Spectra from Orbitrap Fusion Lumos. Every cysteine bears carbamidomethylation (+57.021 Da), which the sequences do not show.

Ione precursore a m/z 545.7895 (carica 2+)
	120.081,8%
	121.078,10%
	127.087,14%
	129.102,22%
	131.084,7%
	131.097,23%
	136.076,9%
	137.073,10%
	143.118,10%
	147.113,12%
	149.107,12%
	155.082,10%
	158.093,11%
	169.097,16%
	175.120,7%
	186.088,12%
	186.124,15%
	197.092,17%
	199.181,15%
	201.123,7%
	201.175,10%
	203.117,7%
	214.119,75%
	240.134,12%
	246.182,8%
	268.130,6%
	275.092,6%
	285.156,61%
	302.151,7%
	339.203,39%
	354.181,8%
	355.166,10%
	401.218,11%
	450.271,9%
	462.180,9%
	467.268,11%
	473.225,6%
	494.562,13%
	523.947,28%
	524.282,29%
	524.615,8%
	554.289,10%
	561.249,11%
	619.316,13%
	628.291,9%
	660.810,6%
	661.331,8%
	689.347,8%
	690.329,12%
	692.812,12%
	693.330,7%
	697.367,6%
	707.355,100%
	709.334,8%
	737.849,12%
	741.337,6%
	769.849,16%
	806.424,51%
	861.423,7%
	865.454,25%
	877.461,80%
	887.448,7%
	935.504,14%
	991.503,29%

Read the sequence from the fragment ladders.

Since the precursor at m/z 545.7895 has charge 2+, its neutral mass is 1089.564 Da.

For the y series, read from the C-terminus and start from water plus a proton (19.018):
y1 147.113: +128.095 = K
y2 246.182: +99.069 = V
y4 450.271: +204.089 = a gap, perhaps F + G
y6 707.355: +257.084 = a gap, perhaps C(+57.02) + P, or E + Q
y7 806.424: +99.069 = V
y8 877.461: +71.037 = A
y9 991.503: +114.042 = N
Remaining mass between the last y ion and MH+: 99.07 = V

From a start of one proton (1.007), the b ions read from the N-terminal end:
b2 214.119: +213.112 = a gap, perhaps G + R, or N + V
b3 285.156: +71.037 = A

Together the steps give VNAV[257.084 Da][204.089 Da]VK, with each open stretch written as its mass.

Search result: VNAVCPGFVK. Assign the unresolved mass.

- C(+57.02)P: calculated 257.083, observed 257.084
- GF: calculated 204.090, observed 204.089
Whole peptide: calculated 1089.564 Da, measured 1089.564.

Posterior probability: 0.99
Peaks accounted for:
imm F	120.081
int(PG-CO)	127.087
y1-H2O+	129.102
y1+	147.113
int(PG)	155.082
int(NA-CO)	158.093
int(NA)	186.088
a2+	186.124
b2-NH3+	197.092
b2+	214.119
y2+	246.182
b3-NH3+	268.130
b3+	285.156
int(PGF)	302.151
y6++	354.181
int(PGFV)	401.218
y4+	450.271
int(CPGF)	462.180
y6-NH3+	690.329
y6+	707.355
y7+	806.424
y8+	877.461
y9+	991.503